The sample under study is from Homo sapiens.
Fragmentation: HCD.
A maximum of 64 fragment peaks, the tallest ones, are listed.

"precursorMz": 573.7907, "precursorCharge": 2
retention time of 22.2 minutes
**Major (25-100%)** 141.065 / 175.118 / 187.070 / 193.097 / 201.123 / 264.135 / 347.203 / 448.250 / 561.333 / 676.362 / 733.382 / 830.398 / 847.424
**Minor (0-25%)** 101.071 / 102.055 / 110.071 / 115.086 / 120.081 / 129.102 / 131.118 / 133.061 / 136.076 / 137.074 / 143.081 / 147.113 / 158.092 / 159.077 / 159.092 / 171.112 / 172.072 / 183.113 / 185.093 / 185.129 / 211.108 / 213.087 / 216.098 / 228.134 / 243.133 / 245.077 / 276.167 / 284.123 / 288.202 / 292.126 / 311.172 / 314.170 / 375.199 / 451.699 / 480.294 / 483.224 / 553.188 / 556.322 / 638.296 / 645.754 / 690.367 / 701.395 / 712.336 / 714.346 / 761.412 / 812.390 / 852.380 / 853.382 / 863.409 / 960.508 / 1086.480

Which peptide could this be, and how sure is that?
ADLNGDLTATR
Confidence in the match: confident

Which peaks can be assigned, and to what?
158.092 y1-17, 159.077 a2, 172.072 int. NG, 175.118 y1, 187.070 b2, 228.134 int. LN, 276.167 y2, 347.203 y3, 448.250 y4, 561.333 y5, 676.362 y6, 733.382 y7, 830.398 y8-17, 847.424 y8, 960.508 y9

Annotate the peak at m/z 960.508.
The ion at m/z 960.508 is y9, corresponding to the last 9 residues (LNGDLTATR), charge 1+.

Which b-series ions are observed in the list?
b2.